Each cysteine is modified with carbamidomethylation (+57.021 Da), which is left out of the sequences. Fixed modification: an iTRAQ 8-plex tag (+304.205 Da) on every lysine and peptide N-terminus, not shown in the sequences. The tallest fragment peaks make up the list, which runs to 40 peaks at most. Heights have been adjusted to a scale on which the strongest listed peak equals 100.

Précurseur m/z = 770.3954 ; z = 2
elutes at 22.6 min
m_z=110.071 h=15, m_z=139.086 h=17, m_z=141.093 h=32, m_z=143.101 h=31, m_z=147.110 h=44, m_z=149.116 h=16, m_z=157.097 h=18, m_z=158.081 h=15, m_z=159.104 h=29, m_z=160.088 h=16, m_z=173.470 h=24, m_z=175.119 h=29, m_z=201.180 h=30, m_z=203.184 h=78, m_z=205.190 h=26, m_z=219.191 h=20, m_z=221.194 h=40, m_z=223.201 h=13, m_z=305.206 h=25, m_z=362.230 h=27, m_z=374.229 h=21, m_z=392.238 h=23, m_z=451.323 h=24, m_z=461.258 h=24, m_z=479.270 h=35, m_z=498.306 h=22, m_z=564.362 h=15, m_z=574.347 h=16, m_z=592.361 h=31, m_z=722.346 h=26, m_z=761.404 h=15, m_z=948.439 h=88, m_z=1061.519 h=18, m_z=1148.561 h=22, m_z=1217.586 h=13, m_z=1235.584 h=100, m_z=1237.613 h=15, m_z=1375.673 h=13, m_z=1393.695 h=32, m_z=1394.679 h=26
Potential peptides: {"SSLPEASSTGGSR": 0.90}
Molecular formula: C55[13C]7H106N19[15N]O25; Theoretical neutral mass: 1538.7843 Da; Precursor error: -5.2 ppm; Backbone bonds with an ion: 5 of 12; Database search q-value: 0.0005; Precursor neutral mass: 1538.776 Da
What each peak is: 175.12: y(1) | 392.24: b(1) | 461.26: b(2)-H2O | 479.27: b(2) | 564.36: a(3) | 574.35: b(3)-H2O | 592.36: b(3) | 722.35: y(8) | 761.40: precursor-H2O++ | 948.44: y(10) | 1061.52: y(11) | 1148.56: y(12)

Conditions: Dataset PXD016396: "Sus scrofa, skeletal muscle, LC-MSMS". Derived from Sus scrofa domesticus. Sample conditions: run type: fraction series; strain: Duroc x Landrace x Large White crossbred; material: longissimus dorsi skeletal muscle; multiplexed diets: control (1.31% lysine), lysine deficiency (0.83% lysine), lysine rescue, pooled reference; fraction: 10. Enzyme: trypsin. Acquisition: HCD on Orbitrap Fusion.